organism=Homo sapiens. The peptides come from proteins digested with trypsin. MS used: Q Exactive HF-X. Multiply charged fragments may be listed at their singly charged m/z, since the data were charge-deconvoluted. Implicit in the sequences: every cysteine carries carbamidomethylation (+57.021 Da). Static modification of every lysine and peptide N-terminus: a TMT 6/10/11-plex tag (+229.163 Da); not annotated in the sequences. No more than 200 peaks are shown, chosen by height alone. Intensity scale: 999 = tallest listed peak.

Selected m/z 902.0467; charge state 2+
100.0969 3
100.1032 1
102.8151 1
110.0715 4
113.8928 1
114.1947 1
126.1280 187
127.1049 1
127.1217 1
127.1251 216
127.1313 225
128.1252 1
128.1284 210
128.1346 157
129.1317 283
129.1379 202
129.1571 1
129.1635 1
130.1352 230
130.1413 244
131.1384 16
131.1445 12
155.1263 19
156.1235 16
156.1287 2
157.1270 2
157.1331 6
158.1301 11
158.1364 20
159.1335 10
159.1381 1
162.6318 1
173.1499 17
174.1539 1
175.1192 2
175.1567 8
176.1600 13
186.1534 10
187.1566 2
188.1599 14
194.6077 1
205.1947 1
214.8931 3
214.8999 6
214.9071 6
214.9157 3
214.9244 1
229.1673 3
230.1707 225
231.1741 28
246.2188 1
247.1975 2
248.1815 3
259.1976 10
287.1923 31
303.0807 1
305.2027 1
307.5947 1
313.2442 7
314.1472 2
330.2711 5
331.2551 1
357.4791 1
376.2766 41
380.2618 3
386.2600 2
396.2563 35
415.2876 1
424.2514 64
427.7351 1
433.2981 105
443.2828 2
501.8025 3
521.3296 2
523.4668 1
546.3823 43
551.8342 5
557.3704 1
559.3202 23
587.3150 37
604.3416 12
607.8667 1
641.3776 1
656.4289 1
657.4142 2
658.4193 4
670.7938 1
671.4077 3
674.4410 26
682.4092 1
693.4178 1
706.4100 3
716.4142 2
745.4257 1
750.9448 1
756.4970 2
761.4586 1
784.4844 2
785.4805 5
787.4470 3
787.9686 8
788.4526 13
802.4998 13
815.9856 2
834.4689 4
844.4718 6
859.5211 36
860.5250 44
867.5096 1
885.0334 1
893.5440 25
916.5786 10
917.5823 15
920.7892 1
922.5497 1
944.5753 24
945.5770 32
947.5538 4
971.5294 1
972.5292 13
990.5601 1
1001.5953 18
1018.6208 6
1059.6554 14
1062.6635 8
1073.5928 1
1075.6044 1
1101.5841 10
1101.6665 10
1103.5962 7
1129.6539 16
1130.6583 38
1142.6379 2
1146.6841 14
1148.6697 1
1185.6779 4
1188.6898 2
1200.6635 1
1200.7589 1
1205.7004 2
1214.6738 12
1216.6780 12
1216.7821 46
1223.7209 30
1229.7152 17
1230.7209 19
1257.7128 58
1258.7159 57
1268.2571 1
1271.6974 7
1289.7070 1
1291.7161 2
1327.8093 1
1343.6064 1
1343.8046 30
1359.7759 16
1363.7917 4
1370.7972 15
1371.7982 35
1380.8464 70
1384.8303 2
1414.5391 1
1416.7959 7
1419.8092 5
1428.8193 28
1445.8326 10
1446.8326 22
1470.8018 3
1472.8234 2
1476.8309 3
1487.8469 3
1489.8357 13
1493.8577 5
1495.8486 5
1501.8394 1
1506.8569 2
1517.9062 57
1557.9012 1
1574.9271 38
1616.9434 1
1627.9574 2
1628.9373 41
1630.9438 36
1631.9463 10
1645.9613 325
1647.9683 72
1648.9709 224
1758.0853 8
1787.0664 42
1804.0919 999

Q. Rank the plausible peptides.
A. GHYKGQQIGK [very high]

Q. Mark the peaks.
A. 110.07 [immonium H], 126.13 [reporter], 127.12 [reporter], 127.13 [reporter], 127.13 [reporter], 128.13 [reporter], 128.13 [reporter], 128.13 [reporter], 129.13 [reporter], 129.14 [reporter], 130.14 [reporter], 130.14 [reporter], 131.14 [reporter], 131.14 [reporter], 230.17 [intact tag], 231.17 [intact tag isotope], 259.20 [a1], 287.19 [b1], 376.28 [y1], 396.26 [a2], 415.29 [y2-H2O], 424.25 [b2], 433.30 [y2], 546.38 [y3], 559.32 [a3], 587.32 [b3], 656.43 [y4-H2O], 657.41 [y4-NH3], 674.44 [y4], 785.48 [y5-NH3], 802.50 [y5], 859.52 [y6], 916.58 [a4], 944.58 [b4], 1001.60 [b5], 1101.67 [a6], 1129.65 [b6], 1216.78 [y7], 1229.72 [a7], 1230.72 [a7 isotope], 1257.71 [b7], 1258.72 [b7 isotope], 1370.80 [b8]